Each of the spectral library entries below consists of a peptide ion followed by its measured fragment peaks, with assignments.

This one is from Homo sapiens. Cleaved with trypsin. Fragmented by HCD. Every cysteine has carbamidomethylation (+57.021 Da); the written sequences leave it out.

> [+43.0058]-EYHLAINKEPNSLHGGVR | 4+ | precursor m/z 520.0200
```text
145.061; 8 a1
147.113; 8
149.045; 9
165.102; 17
167.055; 18
173.056; 14 b1
175.119; 12 y1
212.103; 13 int PN
226.118; 20
229.093; 10
239.095; 8
243.146; 6 int NK
251.150; 8 int HL
259.108; 7
263.148; 24 y5++
276.133; 15
281.050; 11
299.061; 100
299.132; 10 int PNS
301.059; 9
301.129; 13 int YH
342.177; 10
344.976; 14
359.028; 14
388.230; 54 y4
414.211; 7 int YHL
415.036; 25
420.228; 9 y8++
460.242; 11 y9-NH3++
468.754; 93 y9++
473.178; 23 b3
485.258; 8
504.765; 10
505.018; 7
515.764; 16 p-NH3++++
516.014; 10 p-NH3++++ 13C
524.269; 30 y10-H2O++
525.290; 57 y5
533.276; 7 y10++
535.256; 8
562.269; 7
562.777; 7 b9-NH3++
581.321; 10 y16+++
586.260; 23 b4
597.326; 8 y11++
601.331; 23
606.291; 14
614.294; 7
618.302; 13
638.377; 10 y6
639.367; 9
654.348; 7 y12++
657.299; 42 b5
700.400; 22
725.406; 19 y7
762.382; 66
770.383; 16 b6
813.487; 10
839.448; 16 y8
850.423; 7
873.415; 12
884.428; 8 b7
936.501; 37 y9
1065.548; 7 y10
```
Match probability: 99%

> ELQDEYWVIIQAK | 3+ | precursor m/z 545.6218
```text
110.072; 3
120.081; 38
130.066; 12
133.086; 10
136.076; 26 imm(Y)
147.113; 9 y1
155.083; 5
159.092; 75 imm(W)
187.087; 9
197.130; 22
198.187; 6
201.797; 5
215.140; 5 a2
218.150; 11 y2
225.125; 5 b2-H2O
228.379; 5
242.151; 13 int LQ
244.094; 6 int QD
245.077; 9 int DE
250.990; 10
251.152; 6
287.173; 6
294.953; 54
314.135; 6
328.199; 7 y3-H2O
329.184; 9 y3-NH3
346.209; 24 y3
350.153; 7 int YW
353.182; 22 b3-H2O
355.235; 11 int IIQ
373.136; 6 int QDE
398.224; 6
408.141; 7 int DEY
459.293; 52 y4
468.214; 6 b4-H2O
486.218; 7 b4
518.185; 7
572.379; 100 y5
573.329; 69
615.262; 8 b5
644.377; 11
671.446; 45 y6
692.324; 12
791.455; 10
846.395; 11
857.525; 11 y7
1024.949; 7
1540.577; 7
```
Match probability: 99%

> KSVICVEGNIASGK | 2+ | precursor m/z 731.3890
```text
101.071; 32
110.071; 28
129.102; 100 y1-H2O
130.086; 15 y1-NH3
136.076; 16
141.102; 13
143.118; 27
147.113; 28 y1
171.113; 31
175.119; 27
181.096; 12
186.123; 17 y2-H2O
187.144; 12
198.124; 10 b2-H2O
199.108; 20 b2-NH3
200.139; 15
204.134; 27 y2
215.139; 10
216.134; 11 b2
228.133; 10
240.135; 12
242.149; 9
244.167; 11
272.171; 15
291.166; 40 y3
294.180; 9
297.191; 9 b3-H2O
299.172; 33 int NIA
315.202; 13 b3
319.171; 9
362.203; 29 y4
400.293; 11 a4
428.286; 10 b4
513.316; 14
593.271; 22
646.353; 20 y7
689.335; 10
728.379; 9
729.388; 20
746.361; 38
754.491; 9
775.395; 26 y8
816.411; 11
817.387; 11
861.388; 10
874.464; 22 y9
888.420; 22
889.414; 31
917.549; 10
928.480; 10
929.466; 10
975.429; 10
987.488; 36 b9
1034.493; 53 y10
1062.464; 24
1100.585; 10 b10
1101.562; 10
1147.573; 32 y11
1161.558; 13
1162.539; 14
1246.639; 9 y12
1274.679; 11
1275.706; 9
1333.675; 18 y13
```
Match probability: 99%